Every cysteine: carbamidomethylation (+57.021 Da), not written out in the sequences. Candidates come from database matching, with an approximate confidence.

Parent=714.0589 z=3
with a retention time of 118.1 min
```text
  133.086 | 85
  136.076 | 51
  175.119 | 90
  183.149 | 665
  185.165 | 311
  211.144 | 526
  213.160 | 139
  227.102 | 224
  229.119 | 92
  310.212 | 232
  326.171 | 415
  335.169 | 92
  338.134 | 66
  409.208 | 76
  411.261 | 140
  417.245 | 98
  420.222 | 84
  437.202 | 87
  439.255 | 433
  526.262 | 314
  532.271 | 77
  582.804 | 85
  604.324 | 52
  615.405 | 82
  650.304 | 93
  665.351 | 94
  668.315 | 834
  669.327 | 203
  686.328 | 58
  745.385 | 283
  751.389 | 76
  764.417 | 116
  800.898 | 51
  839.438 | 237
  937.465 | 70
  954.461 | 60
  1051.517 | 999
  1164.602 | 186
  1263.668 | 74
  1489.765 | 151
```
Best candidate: IVPIVEPEVLPDGIHDLER
Est. probability: 99%
Alternative assignments: none found
PTMs: none
Formula: C97H158N24O30
Calculated monoisotopic mass: 2139.1576 Da
Precursor mass error: -1.3 ppm
Bond coverage: 12 of 18
Taxon: Tenebrio molitor
Order not shown by the fragments: I1-V2, I4-E6, P7-E8, G13-I14, L17-E18
Fragment annotation:
1051.517 y9
183.149 PI-CO internal
211.144 PI internal
439.255 PIVE internal
326.171 VEP internal
526.262 y9^2+
185.165 a2
745.385 y13^2+
839.438 y7
310.212 b3
227.102 EP internal
669.327 y5
1164.602 y10
1489.765 y13
213.160 b2
417.245 y3
665.351 PIVEPE internal
335.169 y5^2+
229.119 VE internal
175.119 y1
582.804 y10^2+
420.222 y7^2+
532.271 y4
1263.668 y11
954.461 y8
800.898 y14-H2O^2+

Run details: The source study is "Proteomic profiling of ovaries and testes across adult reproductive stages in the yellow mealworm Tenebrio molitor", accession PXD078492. Organism(s): Tenebrio molitor. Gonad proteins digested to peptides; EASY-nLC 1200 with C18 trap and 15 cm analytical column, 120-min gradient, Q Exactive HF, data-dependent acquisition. Sample details: material: ovary; time: 1 days post-eclosion. Enzymatic digestion was performed using trypsin. MS instrument: Q Exactive HF | fragmentation: HCD.